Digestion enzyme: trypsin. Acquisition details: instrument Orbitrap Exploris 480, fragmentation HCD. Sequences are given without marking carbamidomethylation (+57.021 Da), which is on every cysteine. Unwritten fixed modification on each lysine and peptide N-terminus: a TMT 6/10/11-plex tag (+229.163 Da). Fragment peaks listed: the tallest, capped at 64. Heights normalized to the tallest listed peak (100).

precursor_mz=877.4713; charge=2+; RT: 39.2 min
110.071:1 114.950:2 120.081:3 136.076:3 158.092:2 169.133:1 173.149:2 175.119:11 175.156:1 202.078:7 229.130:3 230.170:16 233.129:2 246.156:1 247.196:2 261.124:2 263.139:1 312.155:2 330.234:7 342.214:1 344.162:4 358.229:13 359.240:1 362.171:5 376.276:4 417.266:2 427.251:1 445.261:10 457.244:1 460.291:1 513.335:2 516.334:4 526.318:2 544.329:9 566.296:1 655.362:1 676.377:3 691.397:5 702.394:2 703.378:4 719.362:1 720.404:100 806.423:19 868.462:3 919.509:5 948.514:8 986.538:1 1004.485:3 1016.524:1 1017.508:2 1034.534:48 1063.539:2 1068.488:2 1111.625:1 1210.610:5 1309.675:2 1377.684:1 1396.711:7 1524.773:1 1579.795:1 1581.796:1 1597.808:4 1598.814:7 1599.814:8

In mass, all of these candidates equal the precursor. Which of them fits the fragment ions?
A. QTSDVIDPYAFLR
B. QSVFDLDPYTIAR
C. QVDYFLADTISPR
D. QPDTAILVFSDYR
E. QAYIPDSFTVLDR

Result: B, QSVFDLDPYTIAR. Matched b and y ions by option: 4 for A, 17 for B, 4 for C, 4 for D and 4 for E.

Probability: 99%
Annotation: y6+ at 720.404 | b7+ at 1034.534 | b5+ at 806.423 | intact tag at 230.170 | b1+ at 358.229 | y1+ at 175.119 | b2+ at 445.261 | b3+ at 544.329 | y8+ at 948.514 | y12+ at 1396.711 | a1+ at 330.234 | internal VFD at 362.171 | b6+ at 919.509 | y10+ at 1210.610 | b4+ at 691.397 | a3+ at 516.334 | y6-NH3+ at 703.378 | Imm-F at 120.081 | Imm-Y at 136.076 | y2-NH3+ at 229.130 | precursor-H2O++ at 868.462 | internal PY at 261.124 | internal PY-CO at 233.129 | y6-H2O+ at 702.394 | y9+ at 1063.539 | y11+ at 1309.675 | b3-H2O+ at 526.318 | b7-NH3+ at 1017.508 | y1-NH3+ at 158.092 | a2+ at 417.266 | y2+ at 246.156 | y3+ at 359.240 | y4+ at 460.291 | b10-H2O+ at 1377.684 | b7-H2O+ at 1016.524 | y3-NH3+ at 342.214 | b2-H2O+ at 427.251